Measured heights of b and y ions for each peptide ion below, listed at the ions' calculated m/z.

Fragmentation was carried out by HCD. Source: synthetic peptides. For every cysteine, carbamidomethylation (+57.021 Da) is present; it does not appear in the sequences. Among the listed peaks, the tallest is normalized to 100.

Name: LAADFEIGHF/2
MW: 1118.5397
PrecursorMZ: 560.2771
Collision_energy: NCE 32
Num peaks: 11
166.086 42 y1
185.128 100 b2
256.166 9 b3
303.145 38 y2
360.167 40 y3
371.193 5 b4
473.251 21 y4
602.293 8 y5
749.362 8 y6
864.389 5 y7
935.426 6 y8

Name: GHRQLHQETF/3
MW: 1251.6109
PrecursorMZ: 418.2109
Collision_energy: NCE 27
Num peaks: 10
166.086 62 y1
195.088 4 b2
267.134 14 y2
365.199 29 b6^2
429.228 48 b7^2
479.247 5 b4
493.749 100 b8^2
544.273 43 b9^2
592.331 14 b5
729.390 26 b6

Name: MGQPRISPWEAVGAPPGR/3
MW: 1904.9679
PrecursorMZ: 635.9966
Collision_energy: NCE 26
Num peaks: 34
175.119 1 y1
189.069 1 b2
213.627 4 y4^2
317.128 5 b3
327.190 3 y7^2
329.193 2 y3
414.181 1 b4
426.246 43 y4
434.229 2 b8^2
497.283 14 y5
520.270 1 y10^2
527.269 7 b9^2
554.305 100 y6
568.796 2 y11^2
570.282 1 b5
591.790 37 b10^2
612.312 1 y12^2
627.308 62 b11^2
653.373 21 y7
676.843 7 b12^2
683.366 3 b6
705.353 11 b13^2
724.410 15 y8
740.872 3 b14^2
770.398 9 b7
795.431 6 y15^2
853.453 5 y9
866.435 5 b17^2
867.451 2 b8
887.971 2 y17^2
1039.532 1 y10
1053.530 7 b9
1182.572 6 b10
1253.609 11 b11

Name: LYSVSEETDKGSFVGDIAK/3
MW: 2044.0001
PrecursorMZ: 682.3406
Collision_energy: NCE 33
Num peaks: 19
147.113 33 y1
218.150 34 y2
277.155 35 b2
331.234 14 y3
364.187 6 b3
503.282 23 y5
602.351 11 y6
619.325 9 y12^2
683.846 15 y13^2
722.336 5 b13^2
748.367 7 y14^2
791.883 53 y15^2
836.451 7 y8
841.418 18 y16^2
884.934 100 y17^2
893.473 35 y9
966.465 26 y18^2
1021.568 10 y10
1237.642 8 y12

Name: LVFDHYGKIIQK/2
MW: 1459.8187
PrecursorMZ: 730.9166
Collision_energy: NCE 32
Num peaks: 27
147.113 36 y1
213.160 91 b2
275.171 62 y2
360.228 3 b3
388.255 52 y3
475.255 10 b4
480.751 6 b8^2
493.793 69 y8^2
501.340 20 y4
537.293 15 b9^2
551.306 28 y9^2
593.835 8 b10^2
612.314 45 b5
624.840 100 y10^2
629.434 9 y5
657.864 10 b11^2
674.375 31 y11^2
686.456 63 y6
775.377 40 b6
849.519 60 y7
960.494 47 b8
986.578 46 y8
1073.578 40 b9
1101.605 29 y9
1186.662 46 b10
1248.674 47 y10
1314.720 11 b11

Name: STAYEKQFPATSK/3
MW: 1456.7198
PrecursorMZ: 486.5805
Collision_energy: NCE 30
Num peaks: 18
147.113 26 y1
189.087 37 b2
234.145 15 y2
260.124 5 b3
335.193 15 y3
406.230 13 y4
453.756 15 y8^2
503.282 79 y5
518.277 15 y9^2
599.809 36 y10^2
635.327 100 y11^2
650.351 24 y6
680.325 7 b6
685.851 9 y12^2
778.409 18 y7
808.384 15 b7
906.504 11 y8
1035.547 5 y9

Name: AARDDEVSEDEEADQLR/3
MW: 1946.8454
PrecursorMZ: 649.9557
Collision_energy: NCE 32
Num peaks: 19
143.081 6 b2
175.119 39 y1
288.203 15 y2
416.262 39 y3
422.693 9 b8^2
529.237 23 b5
531.289 59 y4
544.728 9 b10^2
602.326 100 y5
731.368 80 y6
757.348 86 b7
844.380 41 b8
860.411 37 y7
973.422 26 b9
975.438 63 y8
1088.449 25 b10
1104.480 14 y9
1191.512 20 y10
1217.492 11 b11

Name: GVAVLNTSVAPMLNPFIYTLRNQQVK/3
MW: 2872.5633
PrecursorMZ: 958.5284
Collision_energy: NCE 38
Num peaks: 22
147.113 10 y1
157.097 40 b2
228.134 100 b3
246.181 4 y2
327.203 25 b4
440.287 5 b5
616.341 4 y5
753.925 10 y12^2
772.442 7 y6
810.946 6 y13^2
867.489 5 y14^2
885.526 6 y7
981.535 9 y16^2
986.574 12 y8
1017.054 4 y17^2
1149.637 27 y9
1262.722 10 y10
1409.790 5 y11
1506.843 51 y12
1620.886 16 y13
1733.970 3 y14
1962.063 8 y16